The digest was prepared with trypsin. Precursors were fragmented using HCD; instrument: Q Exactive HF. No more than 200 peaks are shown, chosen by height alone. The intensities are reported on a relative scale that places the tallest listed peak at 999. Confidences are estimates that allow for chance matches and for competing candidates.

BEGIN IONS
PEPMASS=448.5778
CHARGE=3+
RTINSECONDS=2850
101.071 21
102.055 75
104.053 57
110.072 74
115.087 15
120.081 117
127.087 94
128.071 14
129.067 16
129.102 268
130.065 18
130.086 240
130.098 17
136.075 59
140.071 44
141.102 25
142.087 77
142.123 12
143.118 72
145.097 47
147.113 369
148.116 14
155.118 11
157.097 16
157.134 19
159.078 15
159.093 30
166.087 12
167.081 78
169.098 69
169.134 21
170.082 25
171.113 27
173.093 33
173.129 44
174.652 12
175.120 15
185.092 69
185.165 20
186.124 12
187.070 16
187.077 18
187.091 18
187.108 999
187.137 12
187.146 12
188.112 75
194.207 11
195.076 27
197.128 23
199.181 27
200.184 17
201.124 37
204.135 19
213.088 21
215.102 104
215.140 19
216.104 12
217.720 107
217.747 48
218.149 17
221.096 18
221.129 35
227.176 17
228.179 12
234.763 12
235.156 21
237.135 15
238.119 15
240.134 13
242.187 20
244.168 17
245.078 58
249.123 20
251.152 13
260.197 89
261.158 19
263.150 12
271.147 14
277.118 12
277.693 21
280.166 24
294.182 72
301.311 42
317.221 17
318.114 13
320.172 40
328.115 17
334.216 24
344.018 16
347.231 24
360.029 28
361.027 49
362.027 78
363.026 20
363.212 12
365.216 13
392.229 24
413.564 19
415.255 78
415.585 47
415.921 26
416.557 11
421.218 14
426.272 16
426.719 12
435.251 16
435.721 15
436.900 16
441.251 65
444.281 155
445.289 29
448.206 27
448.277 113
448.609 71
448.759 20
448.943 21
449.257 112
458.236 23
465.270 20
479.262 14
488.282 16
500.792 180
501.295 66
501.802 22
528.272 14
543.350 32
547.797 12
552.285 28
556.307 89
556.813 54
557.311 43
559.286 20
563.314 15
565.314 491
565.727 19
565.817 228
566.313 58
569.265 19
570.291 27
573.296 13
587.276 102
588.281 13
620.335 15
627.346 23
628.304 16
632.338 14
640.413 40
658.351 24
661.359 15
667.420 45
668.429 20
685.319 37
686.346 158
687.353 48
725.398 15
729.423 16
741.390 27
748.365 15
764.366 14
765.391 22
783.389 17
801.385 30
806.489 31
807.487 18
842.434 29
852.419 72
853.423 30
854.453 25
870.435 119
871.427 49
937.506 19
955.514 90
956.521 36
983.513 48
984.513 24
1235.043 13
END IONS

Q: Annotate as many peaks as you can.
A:
| m/z | ion |
|---|---|
| 102.055 | imm. E |
| 129.102 | y1-H2O |
| 130.086 | y1-NH3 |
| 147.113 | y1 |
| 148.116 | y1 isotope |
| 157.097 | internal PS-CO |
| 167.081 | internal PS-H2O |
| 169.134 | internal VP-CO |
| 173.129 | internal SL-CO |
| 185.092 | internal PS |
| 187.108 | a2 |
| 188.112 | a2 isotope |
| 197.128 | internal VP |
| 201.124 | internal SL |
| 215.102 | b2 |
| 216.104 | b2 isotope |
| 242.187 | y2-H2O |
| 260.197 | y2 |
| 347.231 | y3 |
| 426.272 | y4-H2O |
| 444.281 | y4 |
| 445.289 | y4 isotope |
| 458.236 | internal EART |
| 465.270 | y8++ |
| 500.792 | y9++ |
| 501.295 | y9++ isotope |
| 543.350 | y5 |
| 556.307 | y10-H2O++ |
| 556.813 | y10-H2O++ isotope |
| 557.311 | y10-H2O++ 2nd isotope |
| 565.314 | y10++ |
| 565.817 | y10++ isotope |

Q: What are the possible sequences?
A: DVEARTEVPSLK 99%

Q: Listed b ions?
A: b2.

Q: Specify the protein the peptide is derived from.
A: Glutamate-rich protein 5 (Erich5, Q8K0S2), residues 134 to 145.

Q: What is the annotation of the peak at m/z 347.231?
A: Peak m/z 347.231 -> y3: the last 3 residues (SLK), charge 1+.

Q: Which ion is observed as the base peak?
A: What appears at m/z 187.108 is a2, namely the first 2 residues (DV), charge 1+, minus CO.